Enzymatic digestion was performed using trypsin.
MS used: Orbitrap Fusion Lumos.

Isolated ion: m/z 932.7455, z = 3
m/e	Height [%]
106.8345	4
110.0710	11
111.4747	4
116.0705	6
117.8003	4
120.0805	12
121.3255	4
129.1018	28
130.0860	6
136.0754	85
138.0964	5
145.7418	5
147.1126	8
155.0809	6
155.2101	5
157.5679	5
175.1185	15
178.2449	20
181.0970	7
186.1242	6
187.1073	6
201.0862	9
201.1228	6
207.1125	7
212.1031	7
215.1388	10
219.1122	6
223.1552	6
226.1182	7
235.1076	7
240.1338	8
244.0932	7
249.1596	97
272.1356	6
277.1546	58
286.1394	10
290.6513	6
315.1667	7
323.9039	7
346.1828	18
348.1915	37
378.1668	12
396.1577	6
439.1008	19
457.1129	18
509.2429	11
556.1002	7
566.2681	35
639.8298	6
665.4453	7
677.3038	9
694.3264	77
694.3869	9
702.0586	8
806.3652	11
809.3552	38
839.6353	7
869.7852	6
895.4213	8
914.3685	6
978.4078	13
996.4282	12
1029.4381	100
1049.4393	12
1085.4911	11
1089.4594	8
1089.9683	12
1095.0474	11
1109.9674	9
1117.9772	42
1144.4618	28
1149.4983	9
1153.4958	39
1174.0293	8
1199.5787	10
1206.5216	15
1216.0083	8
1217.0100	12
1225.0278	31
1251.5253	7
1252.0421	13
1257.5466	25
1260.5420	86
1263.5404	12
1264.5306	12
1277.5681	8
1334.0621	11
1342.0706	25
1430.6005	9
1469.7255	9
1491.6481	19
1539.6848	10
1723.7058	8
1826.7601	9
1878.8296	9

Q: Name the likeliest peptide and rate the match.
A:
1. IYAE[+14.0157]AGWNRYEGDLDGYDQGYGNR: strong

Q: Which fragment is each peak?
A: 175.1185 [y1 +R], 346.1828 [y3 +GN], 509.2429 [y4 +Y], 566.2681 [y5 +G], 694.3264 [y6 +Q], 809.3552 [y7 +D], 1029.4381 [y9 +GY], 1144.4618 [y10 +D], 1257.5466 [y11 +L], 996.4282 [y17^2], 1089.4594 [y18^2 +W], 1117.9772 [y19^2 +G], 1153.4958 [y20^2 +A], 1225.0278 [y21^2 +E[+14.0157]], 1260.5420 [y22^2 +A], 1342.0706 [y23^2 +Y], 277.1546 [b2 +IY], 348.1915 [b3 +A], 1539.6848 [b13], 272.1356 [y2-NH3], 677.3038 [y6-NH3], 1216.0083 [y21-H2O^2], 249.1596 [a2], 207.1125 [internal YA-CO], 235.1076 [internal YA], 244.0932 [internal DQ], 286.1394 [internal AE[+14.0157]A], 378.1668 [internal YAE[+14.0157]], 136.0754 [imm Y], 1089.9683 [y18^2 iso1]